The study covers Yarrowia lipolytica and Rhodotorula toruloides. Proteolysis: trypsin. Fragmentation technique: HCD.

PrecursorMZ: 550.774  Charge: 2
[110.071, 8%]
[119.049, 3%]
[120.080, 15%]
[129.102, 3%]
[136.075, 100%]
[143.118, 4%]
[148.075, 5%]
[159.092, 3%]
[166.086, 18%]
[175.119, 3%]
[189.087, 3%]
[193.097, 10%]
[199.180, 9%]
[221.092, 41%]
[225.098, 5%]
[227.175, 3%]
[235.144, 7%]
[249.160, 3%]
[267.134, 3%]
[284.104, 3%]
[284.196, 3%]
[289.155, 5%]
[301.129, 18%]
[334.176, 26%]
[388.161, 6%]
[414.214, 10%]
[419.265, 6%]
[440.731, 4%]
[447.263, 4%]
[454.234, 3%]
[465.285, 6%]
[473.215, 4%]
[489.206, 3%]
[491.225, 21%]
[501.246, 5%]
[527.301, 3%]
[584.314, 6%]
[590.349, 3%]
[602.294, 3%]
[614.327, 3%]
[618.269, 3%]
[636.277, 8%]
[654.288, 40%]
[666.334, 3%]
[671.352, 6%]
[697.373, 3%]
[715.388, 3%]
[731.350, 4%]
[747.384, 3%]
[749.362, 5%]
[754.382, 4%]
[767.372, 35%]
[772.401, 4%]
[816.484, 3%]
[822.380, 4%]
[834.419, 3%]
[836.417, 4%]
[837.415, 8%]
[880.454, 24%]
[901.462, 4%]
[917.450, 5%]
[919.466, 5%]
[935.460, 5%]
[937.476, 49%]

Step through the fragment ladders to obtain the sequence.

Taking the precursor at m/z 550.774 with its charge of 2+, we get a neutral mass of 1099.533 Da.

Reading the y ions from the C-terminus, with water plus a proton (19.018) as the start:
y1 166.086: +147.068 = F
y2 267.134: +101.048 = T
y4 491.225: +224.091 = possibly H + S
y5 654.288: +163.063 = Y
y6 767.372: +113.084 = L/I
y7 880.454: +113.082 = L/I
y8 937.476: +57.022 = G
Last y ion to whole peptide (MH+): 163.06 = Y

The b series goes from the N-terminus, and its starting value is a proton (1.007):
b2 221.092: +220.085 = possibly G + Y
b3 334.176: +113.084 = L/I
b4 447.263: +113.087 = L/I
b6 747.384: +300.121 = possibly H + Y, or N + W
b7 834.419: +87.035 = S
b8 935.460: +101.041 = T
From the last b ion up to MH+ less water: 147.07 = F

Given the precursor mass, the b ion at 747.384 and the y ion at 491.225 break bonds that are 137.06 apart: H

The sequence assigned to this spectrum is YGLIYHSTF, and its computed mass is 1099.534 Da. The steps do not tell L from I, so the letters chosen there are not shown by the ladders.

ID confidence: near certain, 99%
Peak identities:
136.075	imm(Y)
937.476	y8
221.092	b2
654.288	y5
767.372	y6
334.176	b3
880.454	y7
491.225	y4
166.086	y1
301.129	int YH
120.080	imm(F)
193.097	a2
414.214	int IYH
199.180	int LI-CO
636.277	y5-H2O
110.071	imm(H)
388.161	int YHS
419.265	a4
501.246	int IYHS
935.460	b8
225.098	int HS
749.362	y6-H2O
917.450	b8-H2O
919.466	y8-H2O
148.075	y1-H2O
473.215	y4-H2O
447.263	b4
440.731	y7(2+)
747.384	b6
227.175	int LI
267.134	y2
834.419	b7
527.301	int LIYH
284.196	int GLI
189.087	int ST
489.206	int YHST